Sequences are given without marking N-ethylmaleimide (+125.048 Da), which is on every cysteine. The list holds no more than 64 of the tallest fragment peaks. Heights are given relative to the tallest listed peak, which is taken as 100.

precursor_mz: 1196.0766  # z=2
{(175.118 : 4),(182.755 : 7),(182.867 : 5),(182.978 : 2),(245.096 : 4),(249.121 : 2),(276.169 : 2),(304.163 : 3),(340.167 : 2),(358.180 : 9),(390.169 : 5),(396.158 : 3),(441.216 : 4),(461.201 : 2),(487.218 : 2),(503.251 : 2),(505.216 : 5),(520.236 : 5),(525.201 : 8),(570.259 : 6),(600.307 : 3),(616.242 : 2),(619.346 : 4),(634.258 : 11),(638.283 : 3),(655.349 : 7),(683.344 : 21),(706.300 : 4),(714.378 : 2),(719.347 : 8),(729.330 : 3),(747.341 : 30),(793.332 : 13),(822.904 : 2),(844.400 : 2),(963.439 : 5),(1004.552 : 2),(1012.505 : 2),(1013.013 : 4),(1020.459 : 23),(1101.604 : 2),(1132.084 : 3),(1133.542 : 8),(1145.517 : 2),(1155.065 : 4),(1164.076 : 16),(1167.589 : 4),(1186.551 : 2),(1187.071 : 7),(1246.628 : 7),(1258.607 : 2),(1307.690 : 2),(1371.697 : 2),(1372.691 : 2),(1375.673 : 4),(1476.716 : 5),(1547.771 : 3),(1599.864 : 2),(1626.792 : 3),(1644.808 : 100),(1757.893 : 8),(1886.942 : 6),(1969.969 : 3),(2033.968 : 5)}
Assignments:
y1+ 175.118
b2+ 245.096
y2+ 304.163
b3-H2O+ 340.167
b3+ 358.180
int(LM[+15.9949]E) 390.169
b4-CH4SO+ 441.216
int(LM[+15.9949]EI) 503.251
b4+ 505.216
y4+ 520.236
b5-CH4SO+ 570.259
int(PLM[+15.9949]EI) 600.307
b5-H2O+ 616.242
b5+ 634.258
b6-CH4SO+ 683.344
y6+ 706.300
a6+ 719.347
b6-H2O+ 729.330
b6+ 747.341
y7+ 793.332
y16++ 822.904
b7+ 844.400
y9+ 963.439
y10+ 1020.459
y11+ 1133.542
b10+ 1145.517
parent-CH4SO++ 1164.076
parent-H2O++ 1187.071
y12+ 1246.628
b11+ 1258.607
b12-CH4SO+ 1307.690
b12+ 1371.697
b12+ 13C 1372.691
y13+ 1375.673
y14+ 1476.716
y16-H2O+ 1626.792
y16+ 1644.808
y17+ 1757.893
y18+ 1886.942
y19-CH4SO+ 1969.969
y19+ 2033.968
Matches:
1) M[+15.9949]PLM[+15.9949]EIPATELIGGISGESEER: 99%
PTMs: oxidation on M1 and oxidation on M4
Calculated mass: 2390.1345 Da
Backbone bonds with an ion: 17 of 21
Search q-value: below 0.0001
Precursor neutral mass: 2390.139 Da

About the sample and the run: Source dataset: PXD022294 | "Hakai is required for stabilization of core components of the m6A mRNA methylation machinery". The biological source of the sample is Drosophila melanogaster. Sample details: strain: S2R+; material: cells; genotype: control knockdown (lacZ dsRNA). Proteins were cut into peptides with trypsin. The instrument in this experiment was Q Exactive Plus; ions were fragmented by HCD.